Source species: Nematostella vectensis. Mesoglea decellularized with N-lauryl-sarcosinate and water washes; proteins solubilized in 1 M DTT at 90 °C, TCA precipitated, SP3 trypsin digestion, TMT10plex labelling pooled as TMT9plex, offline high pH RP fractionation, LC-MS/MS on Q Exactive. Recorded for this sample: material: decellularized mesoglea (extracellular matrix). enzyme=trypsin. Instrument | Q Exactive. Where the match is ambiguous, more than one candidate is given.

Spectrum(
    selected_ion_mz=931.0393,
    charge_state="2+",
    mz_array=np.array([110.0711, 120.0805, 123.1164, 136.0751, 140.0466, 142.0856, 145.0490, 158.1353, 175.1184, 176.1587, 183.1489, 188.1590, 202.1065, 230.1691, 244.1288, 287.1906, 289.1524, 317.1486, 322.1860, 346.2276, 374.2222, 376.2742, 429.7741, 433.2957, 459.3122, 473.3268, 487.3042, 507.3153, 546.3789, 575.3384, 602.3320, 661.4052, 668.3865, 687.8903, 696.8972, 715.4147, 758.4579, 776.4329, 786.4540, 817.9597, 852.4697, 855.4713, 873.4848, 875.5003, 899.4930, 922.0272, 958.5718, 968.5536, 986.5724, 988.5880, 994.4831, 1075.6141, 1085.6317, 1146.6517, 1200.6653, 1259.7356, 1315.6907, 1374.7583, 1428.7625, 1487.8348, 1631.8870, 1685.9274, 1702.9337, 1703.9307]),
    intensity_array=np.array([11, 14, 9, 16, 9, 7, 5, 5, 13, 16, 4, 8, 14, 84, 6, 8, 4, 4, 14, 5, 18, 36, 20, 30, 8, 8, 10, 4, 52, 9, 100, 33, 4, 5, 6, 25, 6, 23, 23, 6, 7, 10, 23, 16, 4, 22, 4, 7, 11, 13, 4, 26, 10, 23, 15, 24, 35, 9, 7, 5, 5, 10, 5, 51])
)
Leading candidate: [TMT6plex]-GSLDLASLVDDLGK[TMT6plex]
Conf.: firm, 99%
Mods: a TMT 6/10/11-plex tag on the N-terminus and a TMT 6/10/11-plex tag on K14; Formula: C76[13C]8H143N17[15N]2O27; Calculated mass: 1860.0610 Da; Share of listed intensity explained: 71%; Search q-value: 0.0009; Protein match: Uncharacterized protein (NEMVEDRAFT_v1g243062, A7S5T7); Taxon: Nematostella vectensis
Fragment assignments:
- tag ion, 230.1691
- b1, 287.1906
- a2, 346.2276
- b2, 374.2222
- y1, 376.2742
- y2, 433.2957
- a3, 459.3122
- b3, 487.3042
- y3, 546.3789
- b4, 602.3320
- y4, 661.4052
- y11^2, 687.8903
- b5, 715.4147
- a6, 758.4579
- y5, 776.4329
- b6, 786.4540
- b7-18, 855.4713
- b7, 873.4848
- y6, 875.5003
- precursor-18^2, 922.0272
- a8, 958.5718
- b8-18, 968.5536
- b8, 986.5724
- y7, 988.5880
- y8, 1075.6141
- b9, 1085.6317
- y9, 1146.6517
- b10, 1200.6653
- y10, 1259.7356
- b11, 1315.6907
- y11, 1374.7583
- b12, 1428.7625
- y12, 1487.8348